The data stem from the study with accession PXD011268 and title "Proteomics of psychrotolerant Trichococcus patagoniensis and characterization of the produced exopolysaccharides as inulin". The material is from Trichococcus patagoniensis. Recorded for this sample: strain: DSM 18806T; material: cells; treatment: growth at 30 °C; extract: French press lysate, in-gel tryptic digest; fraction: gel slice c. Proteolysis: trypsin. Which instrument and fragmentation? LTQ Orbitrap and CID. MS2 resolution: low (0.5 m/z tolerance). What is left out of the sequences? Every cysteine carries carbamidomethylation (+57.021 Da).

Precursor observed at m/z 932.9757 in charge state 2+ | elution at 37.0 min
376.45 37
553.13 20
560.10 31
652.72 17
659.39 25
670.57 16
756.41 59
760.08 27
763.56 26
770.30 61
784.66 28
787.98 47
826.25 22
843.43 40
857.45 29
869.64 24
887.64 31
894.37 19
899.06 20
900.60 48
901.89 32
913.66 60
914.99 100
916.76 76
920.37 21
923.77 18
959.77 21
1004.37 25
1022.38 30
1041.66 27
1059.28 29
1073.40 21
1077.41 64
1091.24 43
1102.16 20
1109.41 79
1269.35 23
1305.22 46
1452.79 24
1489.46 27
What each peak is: 1109.41 [b10] | 1077.41 [y10] | 770.30 [b7-H2O] | 756.41 [y7] | 787.98 [b7] | 1305.22 [y12 or b12] | 843.43 [y8] | 560.10 [y5 or b5] | 1022.38 [b9] | 1059.28 [y10-H2O] | 760.08 [a7] | 1489.46 [b14] | 659.39 [y6] | 1004.37 [b9-H2O] | 826.25 [y8-NH3 or y15++] | 923.77 [p-H2O++]
First choice: TIEESDLFSSPVAINSR (prob. 99%)
Mods: none; Chemical formula: C80H129N21O30; Precursor error: +8.3 ppm; Protein: Phosphoserine aminotransferase (serC, A0A2T5IN74); Residues the ladder does not order: T1-L7, F8-S9, V12-I14, N15-R17